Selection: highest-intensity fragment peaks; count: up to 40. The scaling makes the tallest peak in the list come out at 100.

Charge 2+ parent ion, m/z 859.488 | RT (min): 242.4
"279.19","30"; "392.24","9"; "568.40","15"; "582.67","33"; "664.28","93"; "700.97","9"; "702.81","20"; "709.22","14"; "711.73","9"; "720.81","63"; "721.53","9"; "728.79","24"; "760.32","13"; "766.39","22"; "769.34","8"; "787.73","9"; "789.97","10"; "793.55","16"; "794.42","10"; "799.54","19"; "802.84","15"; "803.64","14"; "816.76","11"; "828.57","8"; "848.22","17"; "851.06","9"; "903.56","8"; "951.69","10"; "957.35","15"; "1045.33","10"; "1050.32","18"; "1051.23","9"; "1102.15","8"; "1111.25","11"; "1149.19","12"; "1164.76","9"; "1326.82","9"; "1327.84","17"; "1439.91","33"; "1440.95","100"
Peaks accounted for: y2 = 279.19; y3 = 392.24; b4 = 568.40; b6 = 793.55; b11 = 1326.82; b12 = 1439.91
Rank 1: [+229.1629]-GPLAPQISGLYLPY
Match confidence: 0.90
Modified residues: a TMT 6/10/11-plex tag on the N-terminus | Monoisotopic mass: 1716.9653 Da | Intensity explained: 14% | Bonds covered: 4 of 13 | Source protein: 5'-nucleotidase (Nt5e, P21588) | Cleavage: one end was not made by the enzyme | Order not shown by the fragments: G1-A4, P5-Q6, I7-Y11, P13-Y14

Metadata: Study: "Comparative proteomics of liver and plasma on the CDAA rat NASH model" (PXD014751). Taxon: Rattus norvegicus. Sample conditions: strain: Han Wistar (RjHan:WI); time: 12 weeks on diet; diet: CDAA and CSAA animals mixed in one TMT plex. Cleaved with trypsin. Data were collected with CID fragmentation on Orbitrap Fusion Lumos. Low-resolution MS/MS; allow 0.5 m/z on fragment masses.